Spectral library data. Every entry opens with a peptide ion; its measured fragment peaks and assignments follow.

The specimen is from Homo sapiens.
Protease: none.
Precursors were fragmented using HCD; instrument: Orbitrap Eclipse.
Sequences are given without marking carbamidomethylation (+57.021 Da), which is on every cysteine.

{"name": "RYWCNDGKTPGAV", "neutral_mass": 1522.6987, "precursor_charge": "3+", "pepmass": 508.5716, "m_z": [120.080, 129.101, 130.064, 155.080, 159.091, 178.053, 189.122, 210.026, 226.119, 235.119, 239.630, 320.172, 343.199, 346.211, 356.707, 356.956, 419.902, 444.246, 452.245, 465.092, 472.719, 478.258, 491.243, 493.277, 499.763, 503.262, 506.255, 512.282, 517.308, 523.274, 554.324, 575.279, 576.308, 582.277, 582.654, 583.295, 622.319, 629.362, 638.299, 646.369, 650.800, 659.309, 659.803, 666.293, 668.303, 668.813, 673.332, 686.311, 686.813, 689.842, 690.341, 694.820, 703.826, 704.334, 709.368, 744.394, 766.385, 780.338, 878.343, 880.411, 895.361, 952.383, 969.412, 1080.462], "int": [551, 761, 266, 320, 278, 423, 368, 257, 491, 376, 246, 487, 765, 287, 247, 298, 326, 273, 364, 379, 567, 483, 825, 680, 327, 334, 905, 333, 421, 256, 275, 408, 283, 309, 415, 361, 535, 874, 283, 664, 289, 370, 438, 683, 450, 283, 329, 577, 582, 294, 328, 1000, 294, 450, 243, 459, 330, 293, 248, 251, 668, 735, 860, 254], "assignment": ["", "", "", "", "imm(W)", "", "y2", "", "int. PGA", "", "", "b2", "y4", "", "", "", "", "y5", "", "", "", "a3", "", "", "", "", "b3", "", "", "", "y6-H2O", "", "", "", "", "", "", "y7", "", "", "", "b11-H2O²⁺", "b11-NH3²⁺", "b4", "b11²⁺", "", "", "", "", "", "", "b12-H2O²⁺", "b12²⁺", "b12²⁺ 13C", "", "y8", "", "b5", "b6-NH3", "", "b6", "b7", "", "b8"]}
Certainty: 0.99